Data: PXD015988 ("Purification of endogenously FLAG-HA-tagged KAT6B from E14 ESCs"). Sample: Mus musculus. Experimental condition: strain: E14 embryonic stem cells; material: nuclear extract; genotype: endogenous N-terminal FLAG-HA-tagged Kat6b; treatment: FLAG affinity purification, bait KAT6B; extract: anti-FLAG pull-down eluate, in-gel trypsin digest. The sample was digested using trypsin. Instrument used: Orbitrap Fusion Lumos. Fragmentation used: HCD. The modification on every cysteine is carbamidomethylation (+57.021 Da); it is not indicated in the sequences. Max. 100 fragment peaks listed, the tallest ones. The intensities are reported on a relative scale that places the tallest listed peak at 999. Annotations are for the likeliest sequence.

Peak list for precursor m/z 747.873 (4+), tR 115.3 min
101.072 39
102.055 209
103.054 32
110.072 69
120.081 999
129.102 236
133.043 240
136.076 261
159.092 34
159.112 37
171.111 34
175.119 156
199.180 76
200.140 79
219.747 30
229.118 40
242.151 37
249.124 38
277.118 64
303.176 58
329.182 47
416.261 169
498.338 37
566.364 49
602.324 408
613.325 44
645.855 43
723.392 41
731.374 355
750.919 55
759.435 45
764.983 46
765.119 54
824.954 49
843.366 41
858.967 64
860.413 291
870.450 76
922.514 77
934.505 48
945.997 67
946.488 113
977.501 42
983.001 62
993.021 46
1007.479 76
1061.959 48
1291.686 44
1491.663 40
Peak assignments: {"101.072": "imm. Q", "102.055": "imm. E", "110.072": "imm. H", "120.081": "imm. F", "133.043": "imm. C(cam)", "171.111": "LG internal", "175.119": "y1", "200.140": "b2", "229.118": "LD internal", "242.151": "LQ internal", "249.124": "FE-CO internal", "277.118": "FE internal", "303.176": "y2", "329.182": "b3", "416.261": "y3", "602.324": "y5", "645.855": "b12(2+)", "731.374": "y6", "750.919": "b14(2+)", "858.967": "b16-H2O(2+)", "860.413": "y7", "870.450": "b8", "983.001": "b18-NH3(2+)", "1007.479": "y8"}
Likeliest peptide: AKELDLAELGLHPLFSSCFEEGELQR
P(correct): 90%
Bonds covered: 12 of 25 | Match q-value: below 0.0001 | Protein match: ATP-dependent RNA helicase DDX54 (Ddx54, Q8K4L0) | Position in protein: 535-560 | Precursor neutral mass: 2987.463 Da | Residues whose order the peaks leave open: A1-K2, L4-E8, L9-H12, P13-L14, F15-C18, G22-E23